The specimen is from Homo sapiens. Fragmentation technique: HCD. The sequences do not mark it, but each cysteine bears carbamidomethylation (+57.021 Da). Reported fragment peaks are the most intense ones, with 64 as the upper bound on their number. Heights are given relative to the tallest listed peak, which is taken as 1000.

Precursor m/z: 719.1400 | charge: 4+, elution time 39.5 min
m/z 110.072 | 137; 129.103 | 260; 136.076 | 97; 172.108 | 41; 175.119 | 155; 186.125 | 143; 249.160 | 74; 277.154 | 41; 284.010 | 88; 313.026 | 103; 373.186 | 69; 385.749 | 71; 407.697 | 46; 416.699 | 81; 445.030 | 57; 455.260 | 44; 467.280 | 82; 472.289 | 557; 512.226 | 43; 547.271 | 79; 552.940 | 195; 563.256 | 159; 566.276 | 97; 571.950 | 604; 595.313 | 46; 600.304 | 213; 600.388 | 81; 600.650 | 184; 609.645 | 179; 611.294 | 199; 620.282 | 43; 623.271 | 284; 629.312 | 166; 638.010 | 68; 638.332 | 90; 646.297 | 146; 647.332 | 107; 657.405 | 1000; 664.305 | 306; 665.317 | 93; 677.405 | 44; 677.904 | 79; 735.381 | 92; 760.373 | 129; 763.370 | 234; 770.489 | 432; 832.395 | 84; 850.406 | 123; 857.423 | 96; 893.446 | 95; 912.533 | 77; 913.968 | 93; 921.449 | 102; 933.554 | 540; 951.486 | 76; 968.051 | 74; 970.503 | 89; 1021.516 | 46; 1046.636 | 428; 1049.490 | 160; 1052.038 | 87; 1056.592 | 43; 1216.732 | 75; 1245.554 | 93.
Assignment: RDGSFTVSAQKNVEHGIIYIGKPSLR picked at isotope +1 [90%]
Mods: none
Monoisotopic mass: 2871.5355 Da
Cleavages seen: 16 of 25
From protein: Calcium uptake protein 2, mitochondrial (MICU2, Q8IYU8)
Residues: 61-86
Taxon: Homo sapiens
Neutral mass: 2872.531 Da (M+1 peak)
Annotated peaks:
imm. H	110.072
imm. Y	136.076
y1+	175.119
internal-GK	186.125
internal-IY-CO	249.160
internal-IY	277.154
b7-H2O++	373.186
y7++	385.749
b8-H2O++	416.699
y4-NH3+	455.260
y8++	467.280
y4+	472.289
b15+++	552.940
b5+	563.256
b16+++	571.950
y5+	600.388
b17+++	609.645
b6-H2O+	646.297
b18+++	647.332
y6+	657.405
b6+	664.305
y12++	677.405
y12++ 13C	677.904
a7+	735.381
b14++	760.373
b7+	763.370
y7+	770.489
b8-H2O+	832.395
b8+	850.406
b16++	857.423
a9+	893.446
y16++	912.533
b17++	913.968
b9+	921.449
y8+	933.554
y17-NH3++	968.051
b18++	970.503
y9+	1046.636
b10+	1049.490
b19++	1052.038
y11+	1216.732